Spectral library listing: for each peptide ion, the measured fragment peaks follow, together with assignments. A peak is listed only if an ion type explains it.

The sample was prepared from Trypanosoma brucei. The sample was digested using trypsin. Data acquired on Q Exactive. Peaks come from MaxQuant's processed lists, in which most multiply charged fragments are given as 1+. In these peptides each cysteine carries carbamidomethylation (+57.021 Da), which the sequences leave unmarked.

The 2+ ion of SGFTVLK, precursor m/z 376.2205
117.0663 (26) [a2]  120.0812 (95) [imm. F]  129.1026 (100) [y1-H2O]  130.0866 (28) [y1-NH3]  145.0609 (21) [b2]
147.1130 (55) [y1]  260.1973 (35) [y2]  359.2650 (13) [y3]  460.3129 (28) [y4]  607.3812 (24) [y5]
664.4041 (23) [y6]
Conf.: 0.99